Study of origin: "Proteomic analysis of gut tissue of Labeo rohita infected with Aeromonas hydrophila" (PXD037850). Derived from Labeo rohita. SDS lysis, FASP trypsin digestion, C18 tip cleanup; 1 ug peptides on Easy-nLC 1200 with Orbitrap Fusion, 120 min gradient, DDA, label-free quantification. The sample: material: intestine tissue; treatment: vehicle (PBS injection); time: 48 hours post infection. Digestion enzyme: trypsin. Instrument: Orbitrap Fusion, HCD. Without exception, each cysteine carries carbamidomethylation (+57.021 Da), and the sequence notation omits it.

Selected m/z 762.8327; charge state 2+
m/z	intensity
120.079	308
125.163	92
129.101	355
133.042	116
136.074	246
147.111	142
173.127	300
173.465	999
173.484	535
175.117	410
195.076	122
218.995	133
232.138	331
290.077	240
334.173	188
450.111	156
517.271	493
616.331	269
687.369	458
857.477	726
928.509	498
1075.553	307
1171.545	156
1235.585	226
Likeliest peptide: CECM(ox)AGLAVGLDGR
Reliability: near certain
Also possible: none found
Elemental formula: C59H101N19O22S3
Calculated monoisotopic mass: 1523.6531 Da
Precursor error: -1.5 ppm
Matched intensity: 54%
Cleavages seen: 9 of 13
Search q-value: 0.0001
Neutral mass: 1523.651 Da
Residues the ladder does not order: C1-E2, G6-L7, G10-D12
Annotation: 857.48 (y9), 928.51 (y10), 517.27 (y5), 687.37 (y7), 175.12 (y1), 232.14 (y2), 1075.55 (y11), 616.33 (y6), 290.08 (b2), 1235.59 (y12), 450.11 (b3), 133.04 (a1)